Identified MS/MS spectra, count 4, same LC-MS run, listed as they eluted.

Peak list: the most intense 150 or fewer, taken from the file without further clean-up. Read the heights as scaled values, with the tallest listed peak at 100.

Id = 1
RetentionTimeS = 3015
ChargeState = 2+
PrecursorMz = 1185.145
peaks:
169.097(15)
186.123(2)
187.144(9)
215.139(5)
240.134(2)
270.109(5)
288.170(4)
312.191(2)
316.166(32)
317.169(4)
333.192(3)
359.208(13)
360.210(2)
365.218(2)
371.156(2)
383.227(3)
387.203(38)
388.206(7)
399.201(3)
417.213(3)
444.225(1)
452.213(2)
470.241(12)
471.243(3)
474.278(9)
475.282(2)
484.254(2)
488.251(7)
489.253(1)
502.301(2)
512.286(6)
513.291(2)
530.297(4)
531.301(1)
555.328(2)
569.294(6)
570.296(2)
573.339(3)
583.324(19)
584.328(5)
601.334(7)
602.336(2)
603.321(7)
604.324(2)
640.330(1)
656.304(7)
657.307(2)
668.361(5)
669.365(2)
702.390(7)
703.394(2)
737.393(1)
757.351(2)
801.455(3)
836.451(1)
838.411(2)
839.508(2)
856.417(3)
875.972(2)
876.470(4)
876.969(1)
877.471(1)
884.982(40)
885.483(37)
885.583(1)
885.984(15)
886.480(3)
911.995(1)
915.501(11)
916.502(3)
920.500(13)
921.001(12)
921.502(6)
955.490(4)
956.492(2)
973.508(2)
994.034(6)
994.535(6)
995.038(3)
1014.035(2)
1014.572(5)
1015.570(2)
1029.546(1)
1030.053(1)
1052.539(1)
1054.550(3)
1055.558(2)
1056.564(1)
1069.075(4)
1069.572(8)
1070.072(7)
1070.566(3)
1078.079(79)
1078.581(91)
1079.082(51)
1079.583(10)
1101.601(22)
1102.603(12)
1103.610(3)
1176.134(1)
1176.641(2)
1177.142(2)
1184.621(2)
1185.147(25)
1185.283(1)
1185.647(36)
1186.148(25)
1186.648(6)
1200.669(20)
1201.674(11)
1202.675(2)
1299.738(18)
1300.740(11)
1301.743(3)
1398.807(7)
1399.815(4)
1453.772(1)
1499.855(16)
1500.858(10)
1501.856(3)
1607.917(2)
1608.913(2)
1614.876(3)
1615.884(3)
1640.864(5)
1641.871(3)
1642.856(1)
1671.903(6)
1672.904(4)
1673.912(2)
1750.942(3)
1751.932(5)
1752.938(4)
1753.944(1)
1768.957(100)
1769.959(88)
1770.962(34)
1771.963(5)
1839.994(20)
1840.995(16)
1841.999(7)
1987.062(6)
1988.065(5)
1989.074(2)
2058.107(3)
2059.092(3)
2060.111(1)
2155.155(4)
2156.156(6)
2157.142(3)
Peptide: TIPAFAPGDTVVVSVNVVEGNRK (99%)
Monoisotopic mass: 2368.2751 Da
Fragment annotation: PA internal = 169.097, a2 = 187.144, b2 = 215.139, PGD internal = 270.109, b3 = 312.191, PAF internal = 316.166, PAF internal 13C = 317.169, b4-H2O = 365.218, PGDT internal = 371.156, b4 = 383.227, PAFA internal = 387.203, PAFA internal 13C = 388.206, y4 = 474.278, y4 13C = 475.282, PAFAP internal = 484.254, a5 = 502.301, b5-H2O = 512.286, b5-H2O 13C = 513.291, b5 = 530.297, b5 13C = 531.301, PGDTVV internal = 569.294, PGDTVV internal 13C = 570.296, a6 = 573.339, b6-H2O = 583.324, b6-H2O 13C = 584.328, b6 = 601.334, b6 13C = 602.336, y5 = 603.321, y5 13C = 604.324, y6 = 702.390, y6 13C = 703.394, b8-H2O = 737.393, y7 = 801.455, y16^2+ = 836.451, y17-H2O^2+ = 875.972, y17-NH3^2+ = 876.470, y17-NH3^2+ 13C = 876.969, y17-NH3^2+ 13C2 = 877.471, y17^2+ = 884.982, y17^2+ 13C = 885.483, y17^2+ 13C2 = 885.984, y17^2+ 13C3 = 886.480, y18-NH3^2+ = 911.995, y8 = 915.501, y8 13C = 916.502, y18^2+ = 920.500, y18^2+ 13C = 921.001, y18^2+ 13C2 = 921.502, y19^2+ = 994.034, y19^2+ 13C = 994.535, y19^2+ 13C2 = 995.038, y9 = 1014.572, y9 13C = 1015.570, y20^2+ = 1029.546, y20^2+ 13C = 1030.053, b11-H2O = 1052.539, y21-H2O^2+ = 1069.075, y21-NH3^2+ = 1069.572, y21-NH3^2+ 13C = 1070.072, y21-NH3^2+ 13C2 = 1070.566, y21^2+ = 1078.079, y21^2+ 13C = 1078.581, y21^2+ 13C2 = 1079.082, y21^2+ 13C3 = 1079.583, y10 = 1101.601, y10 13C = 1102.603, y10 13C2 = 1103.610, precursor-H2O^2+ = 1176.134, precursor-NH3^2+ = 1176.641, precursor-NH3^2+ 13C = 1177.142, precursor^2+ = 1185.147, precursor^2+ 13C = 1185.647, precursor^2+ 13C2 = 1186.148, precursor^2+ 13C3 = 1186.648, y11 = 1200.669, y11 13C = 1201.674, y11 13C2 = 1202.675, y12 = 1299.738, y12 13C = 1300.740, y12 13C2 = 1301.743, y13 = 1398.807, y13 13C = 1399.815, y14 = 1499.855, y14 13C = 1500.858, y14 13C2 = 1501.856, y15 = 1614.876, y15 13C = 1615.884, y16 = 1671.903, y16 13C = 1672.904, y16 13C2 = 1673.912, y17-H2O = 1750.942, y17-NH3 = 1751.932, y17-NH3 13C = 1752.938, y17-NH3 13C2 = 1753.944, y17 = 1768.957, y17 13C = 1769.959, y17 13C2 = 1770.962, y17 13C3 = 1771.963, y18 = 1839.994, y18 13C = 1840.995, y18 13C2 = 1841.999, y19 = 1987.062, y19 13C = 1988.065, y19 13C2 = 1989.074, y20 = 2058.107, y21 = 2155.155, y21 13C = 2156.156, y21 13C2 = 2157.142

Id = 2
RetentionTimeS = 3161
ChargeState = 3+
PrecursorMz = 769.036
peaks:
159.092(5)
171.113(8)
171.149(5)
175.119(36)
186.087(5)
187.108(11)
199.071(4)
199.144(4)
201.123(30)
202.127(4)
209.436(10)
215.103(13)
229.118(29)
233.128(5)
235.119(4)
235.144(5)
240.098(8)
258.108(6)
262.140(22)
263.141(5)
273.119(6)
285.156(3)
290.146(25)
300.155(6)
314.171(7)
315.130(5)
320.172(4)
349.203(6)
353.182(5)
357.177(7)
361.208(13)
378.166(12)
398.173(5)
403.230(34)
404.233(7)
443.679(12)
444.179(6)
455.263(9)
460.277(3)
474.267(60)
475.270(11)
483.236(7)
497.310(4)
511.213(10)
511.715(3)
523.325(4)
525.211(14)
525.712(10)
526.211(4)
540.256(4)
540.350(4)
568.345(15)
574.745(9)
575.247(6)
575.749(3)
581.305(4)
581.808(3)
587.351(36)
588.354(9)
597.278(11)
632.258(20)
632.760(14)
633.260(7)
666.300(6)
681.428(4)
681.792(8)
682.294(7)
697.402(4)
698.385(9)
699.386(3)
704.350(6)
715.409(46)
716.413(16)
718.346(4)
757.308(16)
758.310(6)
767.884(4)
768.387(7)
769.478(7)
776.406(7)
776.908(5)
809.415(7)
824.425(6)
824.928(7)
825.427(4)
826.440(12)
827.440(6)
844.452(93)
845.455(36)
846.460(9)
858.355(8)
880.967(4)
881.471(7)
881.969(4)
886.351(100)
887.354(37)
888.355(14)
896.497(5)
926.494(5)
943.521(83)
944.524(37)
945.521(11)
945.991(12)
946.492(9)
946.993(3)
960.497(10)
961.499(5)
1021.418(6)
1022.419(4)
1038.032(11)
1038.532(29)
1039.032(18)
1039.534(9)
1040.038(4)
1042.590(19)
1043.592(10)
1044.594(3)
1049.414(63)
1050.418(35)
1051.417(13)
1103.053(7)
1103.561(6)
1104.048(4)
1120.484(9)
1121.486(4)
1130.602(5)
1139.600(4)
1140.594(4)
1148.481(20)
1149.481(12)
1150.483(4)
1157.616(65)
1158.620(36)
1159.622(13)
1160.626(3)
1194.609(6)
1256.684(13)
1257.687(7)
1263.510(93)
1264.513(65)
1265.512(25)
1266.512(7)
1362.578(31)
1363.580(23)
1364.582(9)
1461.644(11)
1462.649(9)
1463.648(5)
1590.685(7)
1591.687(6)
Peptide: RYYGGC(+57.02)EYVDVVEQLAIDR (99%)
Monoisotopic mass: 2304.0845 Da
Fragment annotation: VV-CO internal = 171.149, y1 = 175.119, VD-CO internal = 187.108, VV internal = 199.144, VE-CO internal = 201.123, VE-CO internal 13C = 202.127, VD internal = 215.103, VE internal = 229.118, YV-CO internal = 235.144, EQ-H2O internal = 240.098, EQ internal = 258.108, YV internal = 263.141, y2-NH3 = 273.119, y2 = 290.146, AID internal = 300.155, VDV internal = 314.171, b2 = 320.172, y6-H2O^2+ = 349.203, VEQ internal = 357.177, YVD internal = 378.166, y3 = 403.230, y3 13C = 404.233, b7^2+ = 443.679, b7^2+ 13C = 444.179, y4 = 474.267, y4 13C = 475.270, b3 = 483.236, b8^2+ = 525.211, b8^2+ 13C = 525.712, b8^2+ 13C2 = 526.211, b4 = 540.256, b9^2+ = 574.745, b9^2+ 13C = 575.247, b9^2+ 13C2 = 575.749, y5 = 587.351, y5 13C = 588.354, b5 = 597.278, b10^2+ = 632.258, b10^2+ 13C = 632.760, b10^2+ 13C2 = 633.260, b11^2+ = 681.792, b11^2+ 13C = 682.294, y6-H2O = 697.402, y6-NH3 = 698.385, y6-NH3 13C = 699.386, y6 = 715.409, y6 13C = 716.413, b6 = 757.308, b6 13C = 758.310, y7-H2O = 826.440, y7-H2O 13C = 827.440, y7 = 844.452, y7 13C = 845.455, y7 13C2 = 846.460, a7 = 858.355, b7 = 886.351, b7 13C = 887.354, b7 13C2 = 888.355, y8-NH3 = 926.494, y8 = 943.521, y8 13C = 944.524, y8 13C2 = 945.521, a8 = 1021.418, a8 13C = 1022.419, y9 = 1042.590, y9 13C = 1043.592, y9 13C2 = 1044.594, b8 = 1049.414, b8 13C = 1050.418, b8 13C2 = 1051.417, a9 = 1120.484, a9 13C = 1121.486, y10-H2O = 1139.600, y10-H2O 13C = 1140.594, b9 = 1148.481, b9 13C = 1149.481, b9 13C2 = 1150.483, y10 = 1157.616, y10 13C = 1158.620, y10 13C2 = 1159.622, y10 13C3 = 1160.626, y11 = 1256.684, y11 13C = 1257.687, b10 = 1263.510, b10 13C = 1264.513, b10 13C2 = 1265.512, b10 13C3 = 1266.512, b11 = 1362.578, b11 13C = 1363.580, b11 13C2 = 1364.582, b12 = 1461.644, b12 13C = 1462.649, b12 13C2 = 1463.648, b13 = 1590.685, b13 13C = 1591.687

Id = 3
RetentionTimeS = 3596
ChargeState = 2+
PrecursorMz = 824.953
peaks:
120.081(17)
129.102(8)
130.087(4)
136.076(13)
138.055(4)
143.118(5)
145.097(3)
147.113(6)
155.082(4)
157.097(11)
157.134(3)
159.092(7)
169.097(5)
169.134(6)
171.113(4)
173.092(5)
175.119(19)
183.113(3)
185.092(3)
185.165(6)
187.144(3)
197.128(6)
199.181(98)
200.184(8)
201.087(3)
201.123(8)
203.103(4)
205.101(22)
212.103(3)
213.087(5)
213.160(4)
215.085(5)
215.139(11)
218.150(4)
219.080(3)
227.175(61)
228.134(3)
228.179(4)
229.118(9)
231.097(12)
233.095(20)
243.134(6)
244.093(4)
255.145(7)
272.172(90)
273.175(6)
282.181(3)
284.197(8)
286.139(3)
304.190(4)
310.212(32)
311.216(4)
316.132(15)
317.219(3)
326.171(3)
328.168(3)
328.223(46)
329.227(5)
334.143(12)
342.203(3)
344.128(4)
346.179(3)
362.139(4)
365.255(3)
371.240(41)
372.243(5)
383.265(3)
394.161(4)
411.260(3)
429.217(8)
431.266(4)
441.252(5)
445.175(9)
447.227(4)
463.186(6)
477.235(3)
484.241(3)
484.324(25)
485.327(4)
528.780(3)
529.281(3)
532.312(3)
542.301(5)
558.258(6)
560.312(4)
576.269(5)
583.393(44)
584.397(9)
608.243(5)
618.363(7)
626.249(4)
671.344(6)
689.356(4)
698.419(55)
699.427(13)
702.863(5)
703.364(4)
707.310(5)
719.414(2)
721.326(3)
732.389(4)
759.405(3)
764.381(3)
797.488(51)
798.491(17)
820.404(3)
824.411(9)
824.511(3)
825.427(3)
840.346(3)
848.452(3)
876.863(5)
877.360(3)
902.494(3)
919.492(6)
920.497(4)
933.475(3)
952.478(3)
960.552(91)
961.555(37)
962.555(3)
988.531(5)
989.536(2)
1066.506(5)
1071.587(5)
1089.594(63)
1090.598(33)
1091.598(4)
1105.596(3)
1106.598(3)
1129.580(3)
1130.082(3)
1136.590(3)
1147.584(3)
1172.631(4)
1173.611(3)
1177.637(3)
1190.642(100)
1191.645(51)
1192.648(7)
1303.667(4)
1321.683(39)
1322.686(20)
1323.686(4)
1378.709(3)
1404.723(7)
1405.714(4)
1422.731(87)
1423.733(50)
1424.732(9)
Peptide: LITMTEYVDVIVPR (99%)
Monoisotopic mass: 1647.8906 Da
Fragment annotation: imm Y = 136.076, VP-CO internal = 169.134, y1 = 175.119, VI-CO internal = 185.165, IT-CO internal = 187.144, VP internal = 197.128, a2 = 199.181, a2 13C = 200.184, TE-CO internal = 203.103, TM-CO internal = 205.101, TE-H2O internal = 213.087, VI internal = 213.160, TM-H2O internal = 215.085, IT internal = 215.139, b2 = 227.175, b2 13C = 228.179, TE internal = 231.097, TM internal = 233.095, y2-NH3 = 255.145, y2 = 272.172, y2 13C = 273.175, b3-H2O = 310.212, b3-H2O 13C = 311.216, TMT-H2O internal = 316.132, ITM-H2O internal = 328.168, b3 = 328.223, b3 13C = 329.227, TMT internal = 334.143, MTE-H2O internal = 344.128, ITM internal = 346.179, MTE internal = 362.139, y3 = 371.240, y3 13C = 372.243, TEY internal = 394.161, b4-H2O = 441.252, ITMT internal = 447.227, TMTE internal = 463.186, YVDV internal = 477.235, y4 = 484.324, y4 13C = 485.327, b5-H2O = 542.301, b5 = 560.312, y5 = 583.393, y5 13C = 584.397, b6-H2O = 671.344, b6 = 689.356, y6 = 698.419, y6 13C = 699.427, y12-H2O^2+ = 702.863, y12-H2O^2+ 13C = 703.364, y13-H2O^2+ = 759.405, y7 = 797.488, y7 13C = 798.491, b8-H2O = 933.475, y8 = 960.552, y8 13C = 961.555, y8 13C2 = 962.555, b9 = 1066.506, y9-H2O = 1071.587, y9 = 1089.594, y9 13C = 1090.598, y9 13C2 = 1091.598, y10-H2O = 1172.631, y10-NH3 = 1173.611, y10 = 1190.642, y10 13C = 1191.645, y10 13C2 = 1192.648, y11-H2O = 1303.667, y11 = 1321.683, y11 13C = 1322.686, y11 13C2 = 1323.686, y12-H2O = 1404.723, y12-H2O 13C = 1405.714, y12 = 1422.731, y12 13C = 1423.733, y12 13C2 = 1424.732

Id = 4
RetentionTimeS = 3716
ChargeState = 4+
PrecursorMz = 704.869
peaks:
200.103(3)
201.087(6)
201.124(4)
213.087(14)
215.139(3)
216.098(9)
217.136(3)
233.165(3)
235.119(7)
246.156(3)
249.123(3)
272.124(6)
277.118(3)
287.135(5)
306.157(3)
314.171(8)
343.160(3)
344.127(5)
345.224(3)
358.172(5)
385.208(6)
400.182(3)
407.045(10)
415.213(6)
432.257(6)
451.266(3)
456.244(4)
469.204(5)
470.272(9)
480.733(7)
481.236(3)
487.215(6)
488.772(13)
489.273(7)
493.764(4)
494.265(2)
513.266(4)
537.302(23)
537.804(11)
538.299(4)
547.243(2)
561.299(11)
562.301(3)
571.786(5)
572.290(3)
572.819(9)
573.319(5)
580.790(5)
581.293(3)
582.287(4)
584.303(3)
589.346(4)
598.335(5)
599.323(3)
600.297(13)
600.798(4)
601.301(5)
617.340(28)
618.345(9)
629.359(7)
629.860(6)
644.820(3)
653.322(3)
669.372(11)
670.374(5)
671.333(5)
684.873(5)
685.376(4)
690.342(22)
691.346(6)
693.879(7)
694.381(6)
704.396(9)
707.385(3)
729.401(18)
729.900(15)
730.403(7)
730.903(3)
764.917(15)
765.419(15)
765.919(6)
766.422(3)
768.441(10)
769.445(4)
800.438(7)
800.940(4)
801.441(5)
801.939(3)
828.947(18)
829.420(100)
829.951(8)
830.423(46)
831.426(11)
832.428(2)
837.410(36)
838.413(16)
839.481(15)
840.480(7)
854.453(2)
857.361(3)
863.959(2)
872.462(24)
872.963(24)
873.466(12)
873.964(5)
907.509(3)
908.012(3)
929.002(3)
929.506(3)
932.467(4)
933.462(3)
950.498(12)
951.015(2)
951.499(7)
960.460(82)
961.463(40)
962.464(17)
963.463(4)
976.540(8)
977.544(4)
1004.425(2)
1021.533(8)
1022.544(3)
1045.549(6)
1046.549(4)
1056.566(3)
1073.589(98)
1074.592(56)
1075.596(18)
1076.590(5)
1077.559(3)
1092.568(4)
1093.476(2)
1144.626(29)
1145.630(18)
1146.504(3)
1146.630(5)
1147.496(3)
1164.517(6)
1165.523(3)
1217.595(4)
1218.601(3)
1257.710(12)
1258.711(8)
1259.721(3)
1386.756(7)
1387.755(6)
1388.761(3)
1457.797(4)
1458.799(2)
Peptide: RLAEFPDMLSGAAAELAPHAVAFYLR (99%)
Monoisotopic mass: 2815.4480 Da
Fragment annotation: GAA internal = 200.103, AE internal = 201.087, LS internal = 201.124, PD internal = 213.087, SGA internal = 216.098, PH internal = 235.119, EF-CO internal = 249.123, AAE internal = 272.124, EF internal = 277.118, SGAA internal = 287.135, APH internal = 306.157, LAE internal = 314.171, AAAE internal = 343.160, PDM internal = 344.127, AAEL internal = 385.208, b7^2+ = 415.213, y3 = 451.266, b4 = 470.272, b8^2+ = 480.733, b8^2+ 13C = 481.236, y8^2+ = 488.772, y8^2+ 13C = 489.273, y9^2+ = 537.302, y9^2+ 13C = 537.804, b10-H2O^2+ = 571.786, b10-H2O^2+ 13C = 572.290, y10^2+ = 572.819, y10^2+ 13C = 573.319, b10^2+ = 580.790, b10^2+ 13C = 581.293, a5 = 589.346, y4 = 598.335, b11-H2O^2+ = 600.297, b11-H2O^2+ 13C = 600.798, b11-H2O^2+ 13C2 = 601.301, b5 = 617.340, b5 13C = 618.345, y11^2+ = 629.359, y11^2+ 13C = 629.860, b12^2+ = 644.820, y5 = 669.372, y5 13C = 670.374, b13-H2O^2+ = 671.333, y12-H2O^2+ = 684.873, y12-H2O^2+ 13C = 685.376, y12^2+ = 693.879, y12^2+ 13C = 694.381, y13^2+ = 729.401, y13^2+ 13C = 729.900, y13^2+ 13C2 = 730.403, y13^2+ 13C3 = 730.903, y14^2+ = 764.917, y14^2+ 13C = 765.419, y14^2+ 13C2 = 765.919, y14^2+ 13C3 = 766.422, y6 = 768.441, y6 13C = 769.445, y15^2+ = 800.438, y15^2+ 13C = 800.940, y15^2+ 13C2 = 801.441, y15^2+ 13C3 = 801.939, y16^2+ = 828.947, b7 = 829.420, b7 13C = 830.423, b7 13C2 = 831.426, b7 13C3 = 832.428, y7 = 839.481, y7 13C = 840.480, y17^2+ = 872.462, y17^2+ 13C = 872.963, y17^2+ 13C2 = 873.466, y17^2+ 13C3 = 873.964, y18^2+ = 929.002, y18^2+ 13C = 929.506, a8 = 932.467, a8 13C = 933.462, b8 = 960.460, b8 13C = 961.463, b8 13C2 = 962.464, b8 13C3 = 963.463, y8 = 976.540, y8 13C = 977.544, y9-NH3 = 1056.566, y9 = 1073.589, y9 13C = 1074.592, y9 13C2 = 1075.596, y9 13C3 = 1076.590, y10 = 1144.626, y10 13C = 1145.630, y10 13C2 = 1146.630, b11 = 1217.595, b11 13C = 1218.601, y11 = 1257.710, y11 13C = 1258.711, y11 13C2 = 1259.721, y12 = 1386.756, y12 13C = 1387.755, y12 13C2 = 1388.761, y13 = 1457.797, y13 13C = 1458.799
Likely co-fragmented peptide: SDLQTNESFAALFEESVAR (3+, m/z 705.34): y2 = 246.156, y3 = 345.224, y4 = 432.257, y5 = 561.299, y6 = 690.342, y7 = 837.410, y8 = 950.498, y9 = 1021.533, y10 = 1092.568, b10 = 1093.476, b11 = 1164.517

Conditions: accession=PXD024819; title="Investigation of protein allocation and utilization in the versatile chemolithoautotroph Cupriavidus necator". organism=Cupriavidus necator H16. Bead-beating lysis in urea/TEAB, DTT reduction, chloroacetamide alkylation, Lys-C and trypsin digestion, SPE cleanup; nanoLC C18 (50 cm) 90 min gradient on Q Exactive HF, data-dependent top-8 acquisition, label-free. Sample conditions: strain: H16 (DSM 428); genome: GCA_000009285.2; material: whole cells; setting: chemostat steady state; medium: minimal medium, ammonium limitation (fructose carbon source); dilution rate: 0.20 per hour. The protein sample was treated with trypsin for digestion. MS instrument: Q Exactive HF | fragmentation: HCD.